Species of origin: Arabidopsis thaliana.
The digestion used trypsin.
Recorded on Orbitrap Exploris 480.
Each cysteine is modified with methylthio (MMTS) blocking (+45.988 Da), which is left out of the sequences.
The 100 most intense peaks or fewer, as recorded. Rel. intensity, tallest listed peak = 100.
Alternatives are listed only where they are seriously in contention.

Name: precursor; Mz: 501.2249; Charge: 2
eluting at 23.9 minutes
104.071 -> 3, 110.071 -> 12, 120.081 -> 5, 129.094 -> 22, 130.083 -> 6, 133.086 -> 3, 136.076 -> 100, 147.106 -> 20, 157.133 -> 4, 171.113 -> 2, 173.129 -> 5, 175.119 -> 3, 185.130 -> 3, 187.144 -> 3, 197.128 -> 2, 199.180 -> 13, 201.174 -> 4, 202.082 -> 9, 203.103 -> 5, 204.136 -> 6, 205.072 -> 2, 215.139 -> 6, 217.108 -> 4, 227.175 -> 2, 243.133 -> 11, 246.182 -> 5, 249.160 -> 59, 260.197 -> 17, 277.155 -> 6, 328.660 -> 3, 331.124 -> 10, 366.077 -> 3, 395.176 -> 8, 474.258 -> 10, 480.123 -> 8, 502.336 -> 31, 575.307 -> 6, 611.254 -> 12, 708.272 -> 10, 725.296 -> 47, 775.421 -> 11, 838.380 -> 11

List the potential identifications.
* YINSECVK 99%

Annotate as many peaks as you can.
136.076 immonium Y, 202.082 int. NS, 246.182 y2, 249.160 a2, 277.155 b2, 331.124 int. NSE, 366.077 int. SEC, 395.176 y3, 480.123 int. NSEC, 611.254 y5, 708.272 y6-17, 725.296 y6, 838.380 y7

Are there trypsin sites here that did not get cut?
No site was missed.

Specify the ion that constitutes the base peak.
The m/z 136.076 peak is immonium Y, meaning the immonium ion of tyrosine.